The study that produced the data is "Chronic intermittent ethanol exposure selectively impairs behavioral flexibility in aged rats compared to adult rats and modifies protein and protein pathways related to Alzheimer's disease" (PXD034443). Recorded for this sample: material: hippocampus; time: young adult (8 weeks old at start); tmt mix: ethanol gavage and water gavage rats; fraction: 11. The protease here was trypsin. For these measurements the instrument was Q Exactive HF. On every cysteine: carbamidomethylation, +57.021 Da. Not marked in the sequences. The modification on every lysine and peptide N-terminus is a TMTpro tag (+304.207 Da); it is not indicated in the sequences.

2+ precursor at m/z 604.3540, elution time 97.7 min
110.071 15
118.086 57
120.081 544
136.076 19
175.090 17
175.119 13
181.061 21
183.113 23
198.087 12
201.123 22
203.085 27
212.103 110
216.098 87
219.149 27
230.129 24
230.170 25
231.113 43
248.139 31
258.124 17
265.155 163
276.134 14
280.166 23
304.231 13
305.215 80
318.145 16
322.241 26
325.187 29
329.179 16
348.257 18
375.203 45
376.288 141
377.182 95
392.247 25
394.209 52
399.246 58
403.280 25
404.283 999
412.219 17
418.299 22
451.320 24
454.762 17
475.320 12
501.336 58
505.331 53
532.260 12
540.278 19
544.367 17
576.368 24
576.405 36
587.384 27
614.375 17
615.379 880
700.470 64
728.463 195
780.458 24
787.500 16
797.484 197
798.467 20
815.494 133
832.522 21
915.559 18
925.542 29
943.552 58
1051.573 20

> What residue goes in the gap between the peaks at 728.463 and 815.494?
A difference of 87.031 is observed; it matches serine (S), residue mass 87.032.

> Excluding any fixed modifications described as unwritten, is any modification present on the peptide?
No reportable modification.

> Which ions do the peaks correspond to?
118.086 y1 | 120.081 F immonium | 183.113 internal-LS-H2O | 198.087 internal-SQ-H2O | 201.123 internal-LS | 212.103 internal-PN | 216.098 internal-SQ | 248.139 internal-QF-CO | 265.155 y2 | 276.134 internal-QF | 305.215 cleaved tag | 325.187 internal-PNL | 375.203 y3-H2O | 376.288 a1 | 404.283 b1 | 412.219 internal-PNLS | 501.336 b2 | 540.278 internal-PNLSQ | 587.384 a3 | 615.379 b3 | 700.470 a4 | 728.463 b4 | 787.500 a5 | 797.484 b5-H2O | 798.467 b5-NH3 | 815.494 b5 | 915.559 a6 | 925.542 b6-H2O | 943.552 b6

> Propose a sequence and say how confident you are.
VPNLSQFV
Confidence in the match: firm, 99%
Other contenders: n/a

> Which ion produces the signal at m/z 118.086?
The peak at m/z 118.086 comes from y1, that is, the last residue (V), charge 1+.

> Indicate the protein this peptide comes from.
Adaptor related protein complex 3 subunit sigma 2 (Ap3s2, A0A0G2K302), residues 199 to 206; number of other genes with the same peptide: 1.